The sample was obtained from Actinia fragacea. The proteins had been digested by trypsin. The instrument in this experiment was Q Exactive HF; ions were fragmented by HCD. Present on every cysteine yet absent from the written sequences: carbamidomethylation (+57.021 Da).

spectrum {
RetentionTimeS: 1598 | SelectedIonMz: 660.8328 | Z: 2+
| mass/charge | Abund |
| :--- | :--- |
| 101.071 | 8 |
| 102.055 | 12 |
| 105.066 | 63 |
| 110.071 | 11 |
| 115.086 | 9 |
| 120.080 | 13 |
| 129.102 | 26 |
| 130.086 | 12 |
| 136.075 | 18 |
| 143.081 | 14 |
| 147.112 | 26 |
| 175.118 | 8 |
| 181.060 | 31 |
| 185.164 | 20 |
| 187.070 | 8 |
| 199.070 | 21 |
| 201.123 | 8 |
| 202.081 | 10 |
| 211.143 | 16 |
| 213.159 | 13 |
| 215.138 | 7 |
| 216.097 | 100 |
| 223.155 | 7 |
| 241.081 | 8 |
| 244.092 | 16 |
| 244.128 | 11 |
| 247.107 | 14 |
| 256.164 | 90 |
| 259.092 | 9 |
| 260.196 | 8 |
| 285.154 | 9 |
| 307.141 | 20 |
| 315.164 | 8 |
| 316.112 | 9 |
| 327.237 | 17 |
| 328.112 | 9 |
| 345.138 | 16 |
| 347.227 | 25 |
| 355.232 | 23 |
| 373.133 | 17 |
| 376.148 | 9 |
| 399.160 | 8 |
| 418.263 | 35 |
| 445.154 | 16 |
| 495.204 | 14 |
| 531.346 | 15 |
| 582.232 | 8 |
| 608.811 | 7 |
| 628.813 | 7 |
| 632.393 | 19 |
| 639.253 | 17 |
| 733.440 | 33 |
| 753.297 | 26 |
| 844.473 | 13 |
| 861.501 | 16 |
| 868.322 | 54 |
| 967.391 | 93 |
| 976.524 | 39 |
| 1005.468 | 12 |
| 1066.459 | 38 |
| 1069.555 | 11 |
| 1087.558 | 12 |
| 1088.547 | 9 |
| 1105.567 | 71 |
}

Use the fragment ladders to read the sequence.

The precursor at m/z 660.8328, charge 2+, has a neutral mass of 1319.651 Da.

y series from the C-terminal end, starting value H2O + H+ (19.018):
y1 147.112: +128.094 = K
y2 260.196: +113.084 = L/I
y3 347.227: +87.031 = S
y4 418.263: +71.036 = A
y5 531.346: +113.083 = L/I
y6 632.393: +101.047 = T
y7 733.440: +101.047 = T
y8 861.501: +128.061 = Q
y9 976.524: +115.023 = D
y10 1105.567: +129.043 = E
Step from the final y ion to the whole peptide (MH+): 215.09 = perhaps N + T, or Q + S (order unknown)

Series: b; read from: N-terminus; start: a proton (1.007):
b2 216.097: +215.090 = perhaps N + T, or Q + S (order unknown)
b3 345.138: +129.041 = E

Partial sequence: {215.090}EDQTTLASLK. Any L could be I.

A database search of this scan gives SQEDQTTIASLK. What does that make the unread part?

The gap of 215.090 is SQ, calculated 215.091.
Peptide mass: 1319.657 Da (calculated).

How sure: 99%
Peak annotations:
216.10: b2
1105.57: y10
976.52: y9
418.26: y4
733.44: y7
129.10: y1-H2O
147.11: y1
347.23: y3
199.07: b2-NH3
632.39: y6
373.13: int QED
345.14: b3
861.50: y8
531.35: y5
844.47: y8-NH3
102.06: imm E
1087.56: y10-H2O
130.09: y1-NH3
1088.55: y10-NH3
328.11: b3-NH3
260.20: y2
101.07: imm Q